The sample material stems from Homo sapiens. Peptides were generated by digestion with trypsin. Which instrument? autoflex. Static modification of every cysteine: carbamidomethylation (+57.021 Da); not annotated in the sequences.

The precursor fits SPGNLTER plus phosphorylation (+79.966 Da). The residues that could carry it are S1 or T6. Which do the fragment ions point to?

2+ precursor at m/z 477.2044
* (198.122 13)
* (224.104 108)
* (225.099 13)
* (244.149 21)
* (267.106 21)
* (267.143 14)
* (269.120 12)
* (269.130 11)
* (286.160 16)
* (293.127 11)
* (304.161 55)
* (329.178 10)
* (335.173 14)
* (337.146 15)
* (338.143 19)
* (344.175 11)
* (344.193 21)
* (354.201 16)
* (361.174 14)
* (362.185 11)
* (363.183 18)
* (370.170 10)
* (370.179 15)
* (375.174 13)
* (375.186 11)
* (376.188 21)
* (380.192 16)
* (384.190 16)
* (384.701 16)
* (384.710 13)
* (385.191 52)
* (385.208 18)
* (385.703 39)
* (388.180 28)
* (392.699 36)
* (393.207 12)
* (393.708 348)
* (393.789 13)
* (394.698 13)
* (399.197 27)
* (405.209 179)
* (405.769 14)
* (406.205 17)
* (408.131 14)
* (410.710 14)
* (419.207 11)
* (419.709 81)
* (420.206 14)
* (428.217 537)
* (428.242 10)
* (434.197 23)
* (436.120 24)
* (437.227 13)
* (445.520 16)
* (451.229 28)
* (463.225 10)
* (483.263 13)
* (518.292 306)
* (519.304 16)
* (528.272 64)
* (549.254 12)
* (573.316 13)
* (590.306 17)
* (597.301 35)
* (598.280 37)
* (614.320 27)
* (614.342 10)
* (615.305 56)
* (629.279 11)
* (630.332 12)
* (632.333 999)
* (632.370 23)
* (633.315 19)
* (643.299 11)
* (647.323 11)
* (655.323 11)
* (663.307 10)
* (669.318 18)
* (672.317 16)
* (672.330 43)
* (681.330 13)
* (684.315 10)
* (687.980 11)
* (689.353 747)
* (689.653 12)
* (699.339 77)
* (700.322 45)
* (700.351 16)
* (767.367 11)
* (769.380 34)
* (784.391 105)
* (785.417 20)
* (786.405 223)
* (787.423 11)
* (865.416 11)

y7++ at 393.708, y5 at 632.333 and y6 at 689.353 can be explained by S1 but not by T6. site: S1 | peptide: S[Phospho]PGNLTER.

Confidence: 99%
Ions assigned: 632.333 is y5; 689.353 is y6; 428.217 is prec-H3PO4++; 393.708 is y7++; 518.292 is y4; 786.405 is y7; 405.209 is y3; 224.104 is b3-H3PO4; 615.305 is y5-NH3; 304.161 is y2; 385.191 is y7-NH3++; 672.330 is y6-NH3; 769.380 is y7-NH3; 451.229 is b5-H3PO4; 388.180 is y3-NH3; 614.320 is y5-H2O; 436.120 is b4; 338.143 is b4-H3PO4; 384.701 is y7-H2O++; 329.178 is int. NLT